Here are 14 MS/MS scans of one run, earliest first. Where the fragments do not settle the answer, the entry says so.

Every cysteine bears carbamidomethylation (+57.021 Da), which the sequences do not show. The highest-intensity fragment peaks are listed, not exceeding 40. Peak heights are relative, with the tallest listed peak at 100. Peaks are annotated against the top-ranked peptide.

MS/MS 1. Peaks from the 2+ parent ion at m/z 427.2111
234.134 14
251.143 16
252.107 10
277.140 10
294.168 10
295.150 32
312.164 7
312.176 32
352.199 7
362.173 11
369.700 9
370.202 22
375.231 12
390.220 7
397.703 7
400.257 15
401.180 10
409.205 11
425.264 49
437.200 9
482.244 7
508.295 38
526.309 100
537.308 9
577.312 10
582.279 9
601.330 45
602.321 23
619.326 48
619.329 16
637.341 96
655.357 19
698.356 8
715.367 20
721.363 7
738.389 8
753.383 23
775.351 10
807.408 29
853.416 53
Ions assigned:
ion	m/z
y2-H2O	294.168
y2-NH3	295.150
y2	312.176
internal TLH	352.199
y6^2	369.700
y3	425.264
y4-H2O	508.295
y4	526.309
y5-H2O	619.329
y5	637.341
y6-NH3	721.363
y6	738.389
precursor	853.416
First choice: DTE[-18.0106]TLHR
Probability: 40%
Next best: DTET[-18.0106]LHR (confidence 35%); DT[-18.0106]ETLHR (confidence 10%)
The site of the modification is ambiguous.

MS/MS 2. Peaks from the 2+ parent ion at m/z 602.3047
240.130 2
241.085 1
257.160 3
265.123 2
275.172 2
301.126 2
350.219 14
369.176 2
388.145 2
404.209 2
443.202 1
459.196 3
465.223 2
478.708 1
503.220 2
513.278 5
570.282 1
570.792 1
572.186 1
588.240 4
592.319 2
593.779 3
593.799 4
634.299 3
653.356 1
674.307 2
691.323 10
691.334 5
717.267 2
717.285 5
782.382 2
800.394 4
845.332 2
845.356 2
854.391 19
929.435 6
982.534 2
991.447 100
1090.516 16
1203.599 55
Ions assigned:
ion	m/z
y2-H2O	257.160
y2	275.172
b3	350.219
y3	404.209
internal HYGT	459.196
b8^2	465.223
b4	513.278
precursor-NH3^2	593.799
y5	634.299
y6-NH3	674.307
y6	691.323
b7-H2O	782.382
b7	800.394
y7	854.391
b8	929.435
y8	991.447
y9	1090.516
precursor	1203.599
First choice: IVHYGTEEQK
Probability: 99%
Modifications: none | Mass error: +1.4 ppm | Share of listed intensity explained: 84%

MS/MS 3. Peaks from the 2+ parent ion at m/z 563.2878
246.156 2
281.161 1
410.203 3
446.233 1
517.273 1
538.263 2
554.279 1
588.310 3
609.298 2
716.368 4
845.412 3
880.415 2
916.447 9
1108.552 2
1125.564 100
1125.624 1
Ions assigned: none
First choice: not identified

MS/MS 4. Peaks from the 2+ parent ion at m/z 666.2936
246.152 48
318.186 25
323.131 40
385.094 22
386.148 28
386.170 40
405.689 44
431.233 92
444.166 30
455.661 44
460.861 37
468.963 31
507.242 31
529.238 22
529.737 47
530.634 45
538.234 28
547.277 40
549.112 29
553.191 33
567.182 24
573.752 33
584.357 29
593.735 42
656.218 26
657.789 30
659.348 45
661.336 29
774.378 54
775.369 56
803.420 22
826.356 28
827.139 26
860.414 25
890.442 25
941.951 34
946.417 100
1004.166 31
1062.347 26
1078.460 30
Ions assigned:
ion	m/z
y2	246.152
b4	386.170
y4	431.233
y5-NH3	529.238
y10^2	538.234
y11^2	573.752
b7-NH3	656.218
precursor-NH3^2	657.789
y6	659.348
y7	774.378
y9	946.417
First choice: NAAEGDDLN[+0.9840]NAAR
Probability: 95%
Modifications: deamidation on N9 | Mass error: -1.7 ppm | Share of listed intensity explained: 35%

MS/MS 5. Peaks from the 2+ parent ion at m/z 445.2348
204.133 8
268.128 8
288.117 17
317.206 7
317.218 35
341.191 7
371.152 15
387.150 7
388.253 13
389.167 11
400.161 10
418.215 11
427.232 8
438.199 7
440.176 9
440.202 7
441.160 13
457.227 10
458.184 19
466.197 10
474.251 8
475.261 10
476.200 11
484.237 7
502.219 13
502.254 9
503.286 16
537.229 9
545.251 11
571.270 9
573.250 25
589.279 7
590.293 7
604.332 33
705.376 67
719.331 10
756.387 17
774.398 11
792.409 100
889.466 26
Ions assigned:
ion	m/z
y2	204.133
b3-H2O	268.128
internal TDA	288.117
y3	317.218
y4	388.253
internal TTDA	389.167
b5	502.219
y5	503.286
b6	573.250
y6	604.332
y7	705.376
y8-H2O	774.398
y8	792.409
precursor	889.466
First choice: PSTTDALGK
Probability: 99%
Modifications: none | Mass error: -0.2 ppm | Share of listed intensity explained: 60%

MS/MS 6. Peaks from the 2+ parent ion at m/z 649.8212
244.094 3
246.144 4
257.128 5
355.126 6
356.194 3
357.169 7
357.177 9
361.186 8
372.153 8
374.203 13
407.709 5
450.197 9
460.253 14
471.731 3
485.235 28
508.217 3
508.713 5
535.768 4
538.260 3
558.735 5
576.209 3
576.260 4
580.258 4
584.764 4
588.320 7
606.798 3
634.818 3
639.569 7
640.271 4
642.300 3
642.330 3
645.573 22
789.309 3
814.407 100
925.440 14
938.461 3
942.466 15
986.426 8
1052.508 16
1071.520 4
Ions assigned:
ion	m/z
internal DQ	244.094
b3	357.177
y3	361.186
internal DQQ	372.153
y7^2	407.709
y4	460.253
y8^2	471.731
b4	485.235
y9^2	535.768
y10-NH3^2	584.764
y5	588.320
y7	814.407
y8-NH3	925.440
b8	938.461
y8	942.466
y9-H2O	1052.508
First choice: LDQQPEQVEGR
Probability: 99%
Modifications: none | Mass error: +1.2 ppm | Share of listed intensity explained: 64%

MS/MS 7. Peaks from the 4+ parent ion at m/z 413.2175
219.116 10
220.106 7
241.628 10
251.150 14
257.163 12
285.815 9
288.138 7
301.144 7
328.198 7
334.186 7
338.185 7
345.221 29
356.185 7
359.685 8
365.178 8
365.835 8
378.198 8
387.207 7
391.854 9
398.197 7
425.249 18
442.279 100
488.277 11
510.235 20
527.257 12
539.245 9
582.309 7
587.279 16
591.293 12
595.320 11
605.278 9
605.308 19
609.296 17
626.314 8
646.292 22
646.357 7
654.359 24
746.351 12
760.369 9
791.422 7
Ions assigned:
ion	m/z
b2	251.150
y2-NH3	257.163
y3-NH3	328.198
internal VHP	334.186
internal LSH	338.185
y3	345.221
y7-H2O^2	387.207
y4-NH3	425.249
y4	442.279
b6-H2O	605.308
y6	654.359
b7	760.369
y7	791.422
First choice: LHGDLSHVHPDPAVR
Probability: 90%
Modifications: none | Mass error: -1.5 ppm | Share of listed intensity explained: 48%

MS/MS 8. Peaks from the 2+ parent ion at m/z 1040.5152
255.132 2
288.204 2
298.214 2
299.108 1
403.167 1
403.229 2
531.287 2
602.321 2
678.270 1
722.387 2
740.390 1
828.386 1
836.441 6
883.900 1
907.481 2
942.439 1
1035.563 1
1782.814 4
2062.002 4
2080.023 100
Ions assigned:
ion	m/z
y2	288.204
b3	298.214
y3	403.229
y4	531.287
y5	602.321
b8-H2O	722.387
b8	740.390
y7	836.441
y8	907.481
y17	1782.814
precursor	2080.023
First choice: VVVAGGQESMSQAPHAQN[+0.9840]LR
Probability: 90%
Modifications: deamidation on N18 | Mass error: -0.4 ppm | Share of listed intensity explained: 90%

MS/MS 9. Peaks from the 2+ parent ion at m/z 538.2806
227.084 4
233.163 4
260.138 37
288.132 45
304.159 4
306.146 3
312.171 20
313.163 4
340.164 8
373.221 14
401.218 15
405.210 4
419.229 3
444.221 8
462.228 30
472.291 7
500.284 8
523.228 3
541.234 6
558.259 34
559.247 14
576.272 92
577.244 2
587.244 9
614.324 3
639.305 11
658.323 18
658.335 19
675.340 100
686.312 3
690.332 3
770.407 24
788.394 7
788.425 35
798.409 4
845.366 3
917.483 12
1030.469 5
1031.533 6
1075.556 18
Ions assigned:
ion	m/z
a3	260.138
b3	288.132
y2	304.159
a4	373.221
b4	401.218
y3	405.210
y4-H2O	444.221
y4	462.228
a5	472.291
b5	500.284
y5-H2O	558.259
y5-NH3	559.247
y5	576.272
b6	614.324
y6-NH3	658.323
y6	675.340
y7-H2O	770.407
y7	788.425
y8-H2O	917.483
First choice: GT[-18.0106]FIVNGTER
Probability: 50%
Next best: anything else (confidence 50%)

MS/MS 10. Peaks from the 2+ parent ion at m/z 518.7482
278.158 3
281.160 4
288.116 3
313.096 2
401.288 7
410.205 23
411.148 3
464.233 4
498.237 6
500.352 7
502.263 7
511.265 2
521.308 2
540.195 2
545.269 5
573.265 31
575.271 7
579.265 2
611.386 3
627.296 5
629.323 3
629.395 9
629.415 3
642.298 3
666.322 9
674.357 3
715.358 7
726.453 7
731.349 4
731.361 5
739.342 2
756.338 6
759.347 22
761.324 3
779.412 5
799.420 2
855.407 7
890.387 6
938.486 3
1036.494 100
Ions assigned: none
First choice: no peptide assigned

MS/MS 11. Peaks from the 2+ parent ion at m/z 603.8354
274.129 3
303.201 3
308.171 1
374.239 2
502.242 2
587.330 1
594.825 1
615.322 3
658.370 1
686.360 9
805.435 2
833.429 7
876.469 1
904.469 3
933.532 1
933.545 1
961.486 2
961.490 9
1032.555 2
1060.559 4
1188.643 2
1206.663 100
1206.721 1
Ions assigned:
ion	m/z
b3-H2O	274.129
y3	303.201
b6^2	308.171
y4	374.239
b5	502.242
a6	587.330
precursor-H2O^2	594.825
b6	615.322
a7	658.370
b7	686.360
a8	805.435
b8	833.429
a9	876.469
b9	904.469
b10	961.490
b11	1060.559
precursor	1206.663
First choice: HPGE[-18.0106]VLAFAGVK
Probability: 35%
Next best: anything else (confidence 65%)

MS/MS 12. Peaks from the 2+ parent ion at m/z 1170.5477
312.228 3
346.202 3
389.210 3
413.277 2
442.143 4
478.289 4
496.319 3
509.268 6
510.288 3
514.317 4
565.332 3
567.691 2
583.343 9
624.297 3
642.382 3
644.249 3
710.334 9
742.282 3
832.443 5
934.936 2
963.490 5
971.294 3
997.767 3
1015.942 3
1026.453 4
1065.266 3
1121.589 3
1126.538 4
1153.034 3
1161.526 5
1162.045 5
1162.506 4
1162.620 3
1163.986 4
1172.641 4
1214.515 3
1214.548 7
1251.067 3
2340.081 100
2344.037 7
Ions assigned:
ion	m/z
b3	312.228
y4	346.202
b4	413.277
b5-H2O	496.319
y5	509.268
b5	514.317
b6-H2O	583.343
y6	624.297
b9	832.443
b10	963.490
y10-NH3	1026.453
b11	1126.538
precursor-H2O^2	1161.526
precursor-NH3^2	1162.045
y12	1214.548
precursor	2340.081
First choice: IVVTTSSSGMYGNFGQSN[+0.9840]YGAAK
Probability: 60%
Next best: IVVTTSSSGMYGN[+0.9840]FGQSNYGAAK (confidence 15%); IVVTTSSSGMYGNFGQ[+0.9840]SNYGAAK (confidence 15%); anything else (confidence 10%)
The site of the modification is ambiguous.

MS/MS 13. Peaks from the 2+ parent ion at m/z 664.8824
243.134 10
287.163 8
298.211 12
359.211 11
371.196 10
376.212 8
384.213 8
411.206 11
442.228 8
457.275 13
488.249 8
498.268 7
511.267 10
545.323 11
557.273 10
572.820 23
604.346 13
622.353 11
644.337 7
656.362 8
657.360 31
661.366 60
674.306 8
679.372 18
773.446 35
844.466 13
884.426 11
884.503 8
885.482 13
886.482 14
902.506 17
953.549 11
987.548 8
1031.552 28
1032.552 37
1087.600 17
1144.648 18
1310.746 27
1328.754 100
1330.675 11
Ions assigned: none
First choice: none found

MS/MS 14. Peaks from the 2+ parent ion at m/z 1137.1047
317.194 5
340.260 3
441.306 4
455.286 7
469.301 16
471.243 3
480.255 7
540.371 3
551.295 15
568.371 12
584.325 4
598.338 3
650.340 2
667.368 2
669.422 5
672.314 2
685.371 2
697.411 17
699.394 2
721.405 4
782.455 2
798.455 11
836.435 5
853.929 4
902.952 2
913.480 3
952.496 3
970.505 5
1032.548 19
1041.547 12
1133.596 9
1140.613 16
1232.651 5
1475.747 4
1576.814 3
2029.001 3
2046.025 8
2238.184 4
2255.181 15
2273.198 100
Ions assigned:
ion	m/z
y3	317.194
b3	340.260
a4	441.306
internal ILEV	455.286
b4	469.301
internal LEVE	471.243
y4	480.255
a5	540.371
y5	551.295
b5	568.371
a6	669.422
b6	697.411
y7	721.405
b7	798.455
y8	836.435
y18^2	902.952
b8	913.480
b9-H2O	952.496
b9	970.505
y10	1032.548
b10	1041.547
y11	1133.596
b11	1140.613
y12	1232.651
y15	1475.747
y16	1576.814
y20-H2O	2029.001
precursor	2273.198
First choice: LILEVETN[+0.9840]GAVTPVDAVAYAAR
Probability: 98%
Modifications: deamidation on N8 | Mass error: -0.1 ppm | Share of listed intensity explained: 86%

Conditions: The material is from Caulobacter vibrioides NA1000. The study examines how Caulobacter vibrioides delivers copper to its aa3-type and cbb3-type cytochrome c oxidases, including the roles of the FixI ATPase, the PccA chaperone, CtaG and the outer membrane receptor TccA. Label-free proteomics compared whole-cell proteomes of wild type and Cu-trafficking or oxidase mutants, and of cells grown aerobically or microaerobically in PYE medium. The sample: strain: NA1000; material: whole cells. Digestion of the proteins employed trypsin. The instrument used was timsTOF Pro.